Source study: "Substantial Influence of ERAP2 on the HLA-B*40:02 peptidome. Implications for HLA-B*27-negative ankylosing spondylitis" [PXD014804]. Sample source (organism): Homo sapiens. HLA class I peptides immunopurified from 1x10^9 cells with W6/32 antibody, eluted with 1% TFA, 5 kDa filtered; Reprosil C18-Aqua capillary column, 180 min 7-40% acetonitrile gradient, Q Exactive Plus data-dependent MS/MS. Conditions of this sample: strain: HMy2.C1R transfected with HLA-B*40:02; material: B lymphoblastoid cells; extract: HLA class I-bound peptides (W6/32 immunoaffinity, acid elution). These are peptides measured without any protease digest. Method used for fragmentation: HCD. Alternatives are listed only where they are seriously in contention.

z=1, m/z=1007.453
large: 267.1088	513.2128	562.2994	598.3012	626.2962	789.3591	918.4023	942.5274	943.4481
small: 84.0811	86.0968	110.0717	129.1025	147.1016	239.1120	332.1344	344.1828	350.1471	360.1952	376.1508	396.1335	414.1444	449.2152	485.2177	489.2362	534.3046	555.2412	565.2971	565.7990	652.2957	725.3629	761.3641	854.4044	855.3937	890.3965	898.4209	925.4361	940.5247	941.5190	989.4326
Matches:
1) HEM(ox)VIYEA (confidence 99%)
Formula: C44H66N10O15S
Matched intensity: 77%
Cleavages seen: 6 of 7
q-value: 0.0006
Residues the ladder does not order: H1-E2
Peak assignments: 267.11 (b2) | 414.14 (b3) | 513.21 (b4) | 626.30 (b5) | 789.36 (b6) | 918.40 (b7) | 350.15 (b3-CH4SO) | 449.22 (b4-CH4SO) | 562.30 (b5-CH4SO) | 725.36 (b6-CH4SO) | 854.40 (b7-CH4SO) | 239.11 (a2) | 485.22 (a4) | 598.30 (a5) | 761.36 (a6) | 943.45 (precursor-CH4SO) | 989.43 (precursor-H2O) | 360.20 (int. M(ox)VI) | 376.15 (int. EM(ox)V) | 489.24 (int. EM(ox)VI) | 86.10 (imm(L/I)) | 110.07 (imm(H))